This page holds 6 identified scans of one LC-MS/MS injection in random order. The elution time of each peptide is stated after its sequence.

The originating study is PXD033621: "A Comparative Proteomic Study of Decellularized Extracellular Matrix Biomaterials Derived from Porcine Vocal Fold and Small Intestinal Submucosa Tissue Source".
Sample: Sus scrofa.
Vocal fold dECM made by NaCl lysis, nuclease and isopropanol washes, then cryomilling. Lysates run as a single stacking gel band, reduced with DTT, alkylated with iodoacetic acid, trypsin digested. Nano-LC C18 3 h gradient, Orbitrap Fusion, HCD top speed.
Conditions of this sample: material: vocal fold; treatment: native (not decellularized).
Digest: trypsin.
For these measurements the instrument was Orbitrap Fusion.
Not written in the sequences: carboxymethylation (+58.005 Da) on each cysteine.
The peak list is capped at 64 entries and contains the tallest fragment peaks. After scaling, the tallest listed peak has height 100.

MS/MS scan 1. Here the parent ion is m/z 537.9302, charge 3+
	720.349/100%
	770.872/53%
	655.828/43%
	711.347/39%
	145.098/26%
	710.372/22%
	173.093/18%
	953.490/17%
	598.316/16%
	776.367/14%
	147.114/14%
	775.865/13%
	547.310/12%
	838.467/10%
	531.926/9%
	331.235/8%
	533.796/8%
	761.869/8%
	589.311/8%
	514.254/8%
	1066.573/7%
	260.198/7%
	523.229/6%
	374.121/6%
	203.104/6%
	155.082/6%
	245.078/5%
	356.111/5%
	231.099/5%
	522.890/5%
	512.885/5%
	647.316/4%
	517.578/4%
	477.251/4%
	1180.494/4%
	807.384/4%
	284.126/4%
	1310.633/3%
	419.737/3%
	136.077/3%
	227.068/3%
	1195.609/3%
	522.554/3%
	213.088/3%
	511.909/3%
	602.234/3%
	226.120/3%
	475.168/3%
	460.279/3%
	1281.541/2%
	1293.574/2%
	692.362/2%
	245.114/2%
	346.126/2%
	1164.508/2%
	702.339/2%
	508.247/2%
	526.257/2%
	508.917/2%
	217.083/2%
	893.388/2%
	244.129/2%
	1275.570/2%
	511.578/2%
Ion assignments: y1 147.114; y2 260.198; y3 331.235; y4 460.279; y5 547.310; y6 710.372; y7 838.467; y7++ 419.737; y8 953.490; y8++ 477.251; y9 1066.573; y9++ 533.796; y10 1195.609; y10++ 598.316; y11 1310.633; y11++ 655.828; y12++ 720.349; y13++ 770.872; y13+++ 514.254; b2 173.093; b11 1281.541; y6-H2O 692.362; y10-H2O++ 589.311; y11-NH3++ 647.316; y12-H2O++ 711.347; y13-H2O++ 761.869; b2-H2O 155.082; b3-H2O 284.126; a2 145.098; p-H2O+++ 531.926; internal-TE-CO 203.104; internal-TE-H2O 213.088; internal-SE 217.083; internal-ED-H2O 227.068; internal-TE 231.099; internal-DK 244.129; internal-ED 245.078; internal-TED 346.126; internal-EDE-H2O 356.111; internal-EDE 374.121; internal-TEDE 475.168; immonium Y 136.077
Shortlist: {"ATEDELDKYSEALK": 0.99}
Recorded at 54.2 min

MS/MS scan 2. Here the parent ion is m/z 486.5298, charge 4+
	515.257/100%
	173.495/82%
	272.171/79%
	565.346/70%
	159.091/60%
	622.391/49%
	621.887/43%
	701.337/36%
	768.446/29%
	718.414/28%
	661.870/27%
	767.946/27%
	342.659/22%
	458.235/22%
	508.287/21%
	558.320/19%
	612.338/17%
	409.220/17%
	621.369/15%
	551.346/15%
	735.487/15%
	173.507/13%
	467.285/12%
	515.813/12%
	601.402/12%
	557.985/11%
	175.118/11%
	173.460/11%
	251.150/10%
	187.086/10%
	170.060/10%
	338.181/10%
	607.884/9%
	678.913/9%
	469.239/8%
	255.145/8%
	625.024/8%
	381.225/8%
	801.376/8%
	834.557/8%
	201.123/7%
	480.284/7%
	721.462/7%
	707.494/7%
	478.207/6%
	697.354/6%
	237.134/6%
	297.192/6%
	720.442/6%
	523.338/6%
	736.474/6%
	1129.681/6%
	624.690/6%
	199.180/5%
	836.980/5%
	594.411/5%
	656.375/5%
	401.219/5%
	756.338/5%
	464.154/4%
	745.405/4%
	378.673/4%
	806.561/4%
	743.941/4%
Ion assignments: y1 175.118; y2 272.171; y3 401.219; y4 458.235; y5 515.257; y6 701.337; y11++ 612.338; y12++ 661.870; y13++ 718.414; y14++ 767.946; y17+++ 624.690; b4 409.220; b5 508.287; b6 621.369; b7 720.442; b9++ 467.285; b10++ 515.813; b11 1129.681; b11++ 565.346; b12++ 621.887; b16+++ 557.985; y2-NH3 255.145; y6-NH3++ 342.659; a4 381.225; internal-SL 201.123; internal-HV 237.134; internal-LH 251.150; internal-SLH 338.181; immonium W 159.091; b16+++ iso1 558.320; b12++ iso1 622.391; y17+++ iso1 625.024; y14++ iso1 768.446
Shortlist: {"ASLHVLVGRPVIWGGEPR": 0.99}
Recorded at 69.6 min

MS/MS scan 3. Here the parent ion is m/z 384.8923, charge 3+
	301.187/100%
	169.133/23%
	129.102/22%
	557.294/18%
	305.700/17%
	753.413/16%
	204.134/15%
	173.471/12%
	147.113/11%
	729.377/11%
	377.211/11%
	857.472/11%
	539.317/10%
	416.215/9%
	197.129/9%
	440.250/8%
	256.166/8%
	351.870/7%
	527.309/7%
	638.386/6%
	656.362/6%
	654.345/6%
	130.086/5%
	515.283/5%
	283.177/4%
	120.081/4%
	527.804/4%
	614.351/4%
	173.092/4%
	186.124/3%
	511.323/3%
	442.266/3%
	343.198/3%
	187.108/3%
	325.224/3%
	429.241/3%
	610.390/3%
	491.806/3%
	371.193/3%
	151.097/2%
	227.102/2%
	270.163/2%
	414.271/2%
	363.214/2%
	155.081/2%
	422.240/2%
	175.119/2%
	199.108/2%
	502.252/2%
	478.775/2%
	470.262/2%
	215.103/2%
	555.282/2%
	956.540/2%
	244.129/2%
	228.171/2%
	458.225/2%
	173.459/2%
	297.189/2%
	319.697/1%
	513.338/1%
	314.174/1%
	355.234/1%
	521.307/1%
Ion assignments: y1 147.113; y2 204.134; y3 301.187; y3++ 151.097; y4 416.215; y5 515.283; y6 614.351; y7 729.377; y8 857.472; y8++ 429.241; y9 956.540; y9++ 478.775; y10+++ 351.870; b2 197.129; b5 539.317; b5++ 270.163; b6 638.386; b6++ 319.697; y1-H2O 129.102; y1-NH3 130.086; y2-H2O 186.124; y2-NH3 187.108; y3-H2O 283.177; y9-NH3++ 470.262; b5-H2O 521.307; a2 169.133; a5 511.323; a6 610.390; internal-PG 155.081; internal-DV 215.103; internal-VK 228.171; internal-KD 244.129; internal-DVV 314.174; internal-PVK 325.224; internal-VKD 343.198; internal-PVKD 440.250; internal-VKDV 442.266
Shortlist: {"VPVKDVVDPGK": 0.99}
Recorded at 22.4 min

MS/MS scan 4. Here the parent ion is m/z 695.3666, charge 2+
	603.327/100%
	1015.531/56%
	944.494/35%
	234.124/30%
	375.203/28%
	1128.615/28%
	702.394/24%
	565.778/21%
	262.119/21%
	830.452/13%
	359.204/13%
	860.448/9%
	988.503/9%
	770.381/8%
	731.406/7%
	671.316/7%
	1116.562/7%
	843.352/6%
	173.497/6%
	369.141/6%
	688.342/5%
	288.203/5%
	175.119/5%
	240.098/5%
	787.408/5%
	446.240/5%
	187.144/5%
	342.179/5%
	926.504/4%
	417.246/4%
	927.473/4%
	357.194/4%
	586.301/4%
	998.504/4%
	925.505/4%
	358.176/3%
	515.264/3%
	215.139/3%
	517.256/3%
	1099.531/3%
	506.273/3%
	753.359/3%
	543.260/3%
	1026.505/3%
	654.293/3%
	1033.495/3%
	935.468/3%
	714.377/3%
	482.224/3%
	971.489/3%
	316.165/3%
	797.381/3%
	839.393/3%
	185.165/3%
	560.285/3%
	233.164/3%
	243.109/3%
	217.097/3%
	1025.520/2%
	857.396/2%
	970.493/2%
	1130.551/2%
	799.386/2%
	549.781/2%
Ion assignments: y1 175.119; y3 359.204; y4 506.273; y5 603.327; y6 702.394; y7 830.452; y8 944.494; y9 1015.531; y10 1128.615; b2 262.119; b3 375.203; b4 446.240; b5 560.285; b6 688.342; b7 787.408; y3-NH3 342.179; y5-NH3 586.301; y8-NH3 927.473; y9-NH3 998.504; b3-H2O 357.194; b3-NH3 358.176; b5-NH3 543.260; b6-NH3 671.316; b7-NH3 770.381; a2 234.124; internal-NQ 243.109
Shortlist: {"NFLANQVPFPSR": 0.99}
Apparently also in the isolation window: EQELQQTLQQEQSVLER (3+), giving y3 417.246; y6 731.406; b7 857.396; y7 860.448; y8 988.503; y9 1116.562
Recorded at 78.2 min

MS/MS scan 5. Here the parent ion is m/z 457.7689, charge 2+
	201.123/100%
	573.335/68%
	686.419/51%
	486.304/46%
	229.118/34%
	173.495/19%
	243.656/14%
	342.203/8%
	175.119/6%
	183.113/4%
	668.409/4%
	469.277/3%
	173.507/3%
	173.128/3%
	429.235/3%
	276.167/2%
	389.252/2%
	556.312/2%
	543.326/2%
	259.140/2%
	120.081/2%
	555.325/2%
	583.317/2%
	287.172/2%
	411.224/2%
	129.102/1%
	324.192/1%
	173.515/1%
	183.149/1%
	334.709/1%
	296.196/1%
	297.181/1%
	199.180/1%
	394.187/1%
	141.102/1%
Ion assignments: y1 175.119; y2 276.167; y3 389.252; y4 486.304; y4++ 243.656; y5 573.335; y5++ 287.172; y6 686.419; b2 229.118; b3 342.203; b4 429.235; y2-NH3 259.140; y4-NH3 469.277; y5-H2O 555.325; y5-NH3 556.312; y6-H2O 668.409; y6-H2O++ 334.709; b3-H2O 324.192; b4-H2O 411.224; a2 201.123
Shortlist: {"DLLSPITR": 0.99}
Recorded at 66.3 min

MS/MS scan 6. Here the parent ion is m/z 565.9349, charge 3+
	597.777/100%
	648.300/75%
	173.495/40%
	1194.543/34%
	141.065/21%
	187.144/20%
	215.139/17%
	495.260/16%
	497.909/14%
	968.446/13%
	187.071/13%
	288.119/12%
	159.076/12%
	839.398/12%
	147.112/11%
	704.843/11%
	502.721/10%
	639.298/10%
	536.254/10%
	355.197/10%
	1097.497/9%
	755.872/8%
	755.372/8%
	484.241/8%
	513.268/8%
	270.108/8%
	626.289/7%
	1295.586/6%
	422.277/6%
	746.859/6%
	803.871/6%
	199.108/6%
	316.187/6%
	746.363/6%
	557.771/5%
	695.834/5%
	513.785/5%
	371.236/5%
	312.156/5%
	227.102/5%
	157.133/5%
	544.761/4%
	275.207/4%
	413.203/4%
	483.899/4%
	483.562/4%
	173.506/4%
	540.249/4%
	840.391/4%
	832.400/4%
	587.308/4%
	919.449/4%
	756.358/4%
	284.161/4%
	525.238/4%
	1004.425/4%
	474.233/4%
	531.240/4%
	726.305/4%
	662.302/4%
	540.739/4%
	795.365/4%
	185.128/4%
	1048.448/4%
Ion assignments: y1 147.112; y2 275.207; y3 422.277; y6 839.398; y7 968.446; y8 1097.497; y9 1194.543; y9++ 597.777; y10 1295.586; y10++ 648.300; y11++ 704.843; y12++ 755.372; b2 187.071; b3 288.119; y8-H2O++ 540.249; y8-NH3++ 540.739; y10-H2O++ 639.298; y11-H2O++ 695.834; y12-H2O++ 746.363; y12-NH3++ 746.859; y13-H2O++ 803.871; b3-H2O 270.108; b5-H2O 484.241; a2 159.076; internal-TL-CO 187.144; internal-TP 199.108; internal-TL 215.139; internal-PE 227.102; internal-TLT 316.187; y12++ iso1 755.872
Shortlist: {"ADTLTPEECQQFKK": 0.99}
Recorded at 32.9 min